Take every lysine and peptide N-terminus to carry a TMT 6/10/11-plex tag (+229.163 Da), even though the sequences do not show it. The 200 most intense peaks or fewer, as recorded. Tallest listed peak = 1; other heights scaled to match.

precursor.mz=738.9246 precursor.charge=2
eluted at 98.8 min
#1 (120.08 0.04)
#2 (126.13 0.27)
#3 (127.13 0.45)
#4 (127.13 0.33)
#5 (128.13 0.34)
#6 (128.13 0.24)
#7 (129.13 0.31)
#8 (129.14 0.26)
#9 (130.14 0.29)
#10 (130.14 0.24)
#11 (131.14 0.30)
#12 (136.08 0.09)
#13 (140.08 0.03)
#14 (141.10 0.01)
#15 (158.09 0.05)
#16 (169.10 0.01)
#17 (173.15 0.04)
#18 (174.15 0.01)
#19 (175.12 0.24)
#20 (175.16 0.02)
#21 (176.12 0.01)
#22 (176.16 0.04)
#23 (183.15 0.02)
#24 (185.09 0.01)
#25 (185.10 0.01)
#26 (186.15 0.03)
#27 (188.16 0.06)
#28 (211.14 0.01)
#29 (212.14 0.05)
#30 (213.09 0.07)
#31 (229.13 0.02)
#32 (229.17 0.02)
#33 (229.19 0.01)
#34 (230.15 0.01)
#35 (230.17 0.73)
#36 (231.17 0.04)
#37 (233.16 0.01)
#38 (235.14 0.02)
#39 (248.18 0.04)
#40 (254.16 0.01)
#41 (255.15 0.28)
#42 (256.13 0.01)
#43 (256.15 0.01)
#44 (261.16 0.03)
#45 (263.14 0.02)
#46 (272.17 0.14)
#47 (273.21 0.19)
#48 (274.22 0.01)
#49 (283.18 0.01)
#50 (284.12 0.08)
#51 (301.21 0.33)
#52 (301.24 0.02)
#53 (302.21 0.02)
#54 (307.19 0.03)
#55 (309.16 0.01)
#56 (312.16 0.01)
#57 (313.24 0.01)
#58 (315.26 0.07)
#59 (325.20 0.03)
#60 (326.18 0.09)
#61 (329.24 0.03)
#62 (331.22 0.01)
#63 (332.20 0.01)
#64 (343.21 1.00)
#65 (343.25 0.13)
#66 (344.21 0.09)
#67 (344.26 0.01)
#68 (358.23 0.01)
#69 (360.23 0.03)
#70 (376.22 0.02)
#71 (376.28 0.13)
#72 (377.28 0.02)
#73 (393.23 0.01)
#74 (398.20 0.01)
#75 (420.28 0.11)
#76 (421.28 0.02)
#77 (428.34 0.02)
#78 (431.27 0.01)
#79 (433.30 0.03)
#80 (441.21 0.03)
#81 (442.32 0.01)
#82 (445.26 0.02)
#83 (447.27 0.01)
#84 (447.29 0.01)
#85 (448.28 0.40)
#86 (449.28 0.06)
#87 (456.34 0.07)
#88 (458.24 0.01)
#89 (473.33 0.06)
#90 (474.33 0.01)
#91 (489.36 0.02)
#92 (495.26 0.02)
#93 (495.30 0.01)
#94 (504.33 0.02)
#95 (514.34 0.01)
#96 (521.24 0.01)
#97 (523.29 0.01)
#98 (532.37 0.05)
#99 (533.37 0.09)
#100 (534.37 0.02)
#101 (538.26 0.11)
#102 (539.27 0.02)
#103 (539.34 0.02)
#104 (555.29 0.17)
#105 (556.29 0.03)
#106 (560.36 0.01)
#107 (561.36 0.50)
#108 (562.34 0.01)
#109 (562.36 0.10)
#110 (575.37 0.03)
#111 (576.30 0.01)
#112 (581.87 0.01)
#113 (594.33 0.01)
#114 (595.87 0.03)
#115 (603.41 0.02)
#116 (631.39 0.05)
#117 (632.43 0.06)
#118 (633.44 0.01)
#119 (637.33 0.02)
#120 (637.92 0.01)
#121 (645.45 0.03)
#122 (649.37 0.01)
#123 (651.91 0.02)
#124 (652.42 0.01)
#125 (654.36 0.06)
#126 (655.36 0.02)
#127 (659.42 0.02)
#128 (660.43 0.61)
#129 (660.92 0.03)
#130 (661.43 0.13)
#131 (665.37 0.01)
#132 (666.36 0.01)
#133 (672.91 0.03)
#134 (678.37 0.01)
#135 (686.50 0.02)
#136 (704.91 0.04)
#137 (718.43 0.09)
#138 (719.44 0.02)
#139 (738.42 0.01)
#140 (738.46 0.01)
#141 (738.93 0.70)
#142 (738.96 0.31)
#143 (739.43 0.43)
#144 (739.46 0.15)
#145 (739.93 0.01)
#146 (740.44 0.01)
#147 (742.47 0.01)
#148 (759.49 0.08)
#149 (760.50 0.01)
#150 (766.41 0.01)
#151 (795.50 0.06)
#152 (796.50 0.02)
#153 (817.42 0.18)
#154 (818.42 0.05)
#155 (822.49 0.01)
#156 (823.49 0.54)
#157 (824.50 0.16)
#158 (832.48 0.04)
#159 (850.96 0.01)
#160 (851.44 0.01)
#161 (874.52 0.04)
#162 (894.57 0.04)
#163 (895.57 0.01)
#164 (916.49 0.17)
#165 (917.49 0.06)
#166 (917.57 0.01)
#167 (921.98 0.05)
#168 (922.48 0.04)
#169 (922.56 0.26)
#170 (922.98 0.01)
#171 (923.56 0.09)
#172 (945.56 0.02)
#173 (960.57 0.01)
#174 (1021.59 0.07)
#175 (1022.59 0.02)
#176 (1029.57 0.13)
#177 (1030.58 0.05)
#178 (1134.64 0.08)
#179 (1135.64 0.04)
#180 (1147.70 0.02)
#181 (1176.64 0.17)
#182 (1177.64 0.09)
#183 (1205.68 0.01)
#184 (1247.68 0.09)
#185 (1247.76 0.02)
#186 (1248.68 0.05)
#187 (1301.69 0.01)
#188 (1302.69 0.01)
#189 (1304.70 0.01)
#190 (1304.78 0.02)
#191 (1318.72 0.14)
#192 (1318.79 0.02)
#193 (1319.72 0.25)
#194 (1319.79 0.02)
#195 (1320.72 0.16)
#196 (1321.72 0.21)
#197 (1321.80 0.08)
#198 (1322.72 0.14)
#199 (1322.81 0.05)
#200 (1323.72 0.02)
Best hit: AFLVYVPDAPR (confidence 99%)
Molecular formula: C68[13C]4H110N15[15N]O17 | Theoretical neutral mass: 1475.8339 Da | Explained intensity: 75% | Measured neutral mass: 1475.835 Da | Stretches of unproven order: none
Identified fragments: y_1 +R (175.12) | y_2 +P (272.17) | y_3 +A (343.21) | y_4 +D (458.24) | y_5 +P (555.29) | y_6 +V (654.36) | y_7 +Y (817.42) | y_8 +V (916.49) | y_9 +L (1029.57) | y_10 +F (1176.64) | b_1 +A (301.21) | b_2 +F (448.28) | b_3 +L (561.36) | b_4 +V (660.43) | b_5 +Y (823.49) | b_6 +V (922.56) | b_8 +PD (1134.64) | b_9 +A (1205.68) | y_1-NH3 (158.09) | y_2-H2O (254.16) | y_2-NH3 (255.15) | y_3-H2O (325.20) | y_3-NH3 (326.18) | y_4-NH3 (441.21) | y_5-NH3 (538.26) | y_6-NH3 (637.33) | a_1 (273.21) | a_2 (420.28) | a_3 (533.37) | a_4 (632.43) | a_5 (795.50) | a_6 (894.57) | p^2+ (738.93) | int AP-CO (141.10) | int AP (169.10) | int PD-CO (185.09) | int PD (213.09) | int FL-CO (233.16) | int VY-CO (235.14) | int FL (261.16) | int VY (263.14) | int PDA (284.12) | int VPD (312.16) | int FLV (360.23) | int LVY (376.22) | int FLVY (523.29) | imm(F) (120.08) | imm(Y) (136.08) | intact tag (230.17) | reporter ion (126.13) | reporter ion (127.13) | reporter ion (127.13) | reporter ion (128.13) | reporter ion (128.13) | reporter ion (129.13) | reporter ion (129.14) | reporter ion (130.14) | reporter ion (130.14) | reporter ion (131.14) | y_1 iso1 (176.12) | intact tag iso1 (231.17) | y_2-NH3 iso1 (256.15) | a_1 iso1 (274.22) | b_1 iso1 (302.21) | y_3 iso1 (344.21) | a_2 iso1 (421.28) | b_2 iso1 (449.28) | a_3 iso1 (534.37) | y_5-NH3 iso1 (539.27) | y_5 iso1 (556.29) | b_3 iso1 (562.36) | a_4 iso1 (633.44) | y_6 iso1 (655.36) | b_4 iso1 (661.43) | p^2+ iso1 (739.43) | p^2+ iso2 (739.93) | a_5 iso1 (796.50) | y_7 iso1 (818.42) | b_5 iso1 (824.50) | a_6 iso1 (895.57) | y_8 iso1 (917.49) | b_6 iso1 (923.56) | y_9 iso1 (1030.58) | y_10 iso1 (1177.64)

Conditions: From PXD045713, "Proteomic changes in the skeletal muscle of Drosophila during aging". The sample originates from Drosophila melanogaster. Recorded for this sample: run type: fraction series; strain: w1118; material: thorax (skeletal muscle), male; mixed conditions: age 1 week and 8 weeks; fraction: 13. The peptides result from digestion with trypsin. MS instrument: Orbitrap Fusion | fragmentation: HCD.